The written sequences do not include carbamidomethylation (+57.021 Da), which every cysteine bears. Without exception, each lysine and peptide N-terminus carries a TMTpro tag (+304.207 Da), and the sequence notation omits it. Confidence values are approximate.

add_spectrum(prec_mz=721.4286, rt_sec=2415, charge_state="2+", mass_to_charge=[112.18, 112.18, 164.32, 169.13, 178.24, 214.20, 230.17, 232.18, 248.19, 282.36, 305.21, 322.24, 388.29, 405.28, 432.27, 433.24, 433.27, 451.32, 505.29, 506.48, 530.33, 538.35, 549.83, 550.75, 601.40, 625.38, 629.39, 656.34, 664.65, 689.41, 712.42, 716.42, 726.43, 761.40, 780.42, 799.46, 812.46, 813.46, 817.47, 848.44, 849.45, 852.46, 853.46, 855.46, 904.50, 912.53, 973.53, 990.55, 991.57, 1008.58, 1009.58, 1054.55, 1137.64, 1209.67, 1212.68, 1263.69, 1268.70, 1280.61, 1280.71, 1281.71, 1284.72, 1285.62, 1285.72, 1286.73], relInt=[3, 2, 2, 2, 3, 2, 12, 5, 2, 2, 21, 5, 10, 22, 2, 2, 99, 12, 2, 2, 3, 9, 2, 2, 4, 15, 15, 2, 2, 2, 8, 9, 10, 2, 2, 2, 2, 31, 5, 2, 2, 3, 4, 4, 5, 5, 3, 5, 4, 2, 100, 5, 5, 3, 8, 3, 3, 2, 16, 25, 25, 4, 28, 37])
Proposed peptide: QPVSTSSK
Est. probability: 0.99
Molecular formula: C50[13C]14H110N12[15N]4O20; Precursor error: -0.5 ppm; Bonds covered: 7 of 7; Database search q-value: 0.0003; Protein: Syndetin (VPS50, Q96JG6); Residues: 502-509; Taxon: Homo sapiens; Neutral mass: 1440.843 Da; Order not shown by the fragments: none
Interpreted peaks: 1009.58: y7, 433.27: b1, 813.46: y5, 405.28: a1, 305.21: intact tag, 629.39: b3, 625.38: y3, 451.32: y1, 726.43: y4, 716.42: b4, 538.35: y2, 712.42: precursor-H2O++, 904.50: b6, 817.47: b5, 912.53: y6, 991.57: y7-H2O, 601.40: a3, 530.33: b2, 973.53: b7-H2O, 799.46: b5-H2O, 505.29: y7++

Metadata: Sample organism: Homo sapiens. The study asks how threonine and the tRNA t6A-modifying enzyme YRDC support elevated translation in glioblastoma stem cells. Proteomes of patient-derived glioblastoma stem cells grown in control or threonine-altered medium were compared using multiplexed TMTpro labelling. The sample: strain: GSC456; material: glioblastoma stem cells; health: glioblastoma; fraction: 04. Proteolysis was carried out with trypsin. Which instrument and fragmentation? Orbitrap Fusion Lumos and HCD.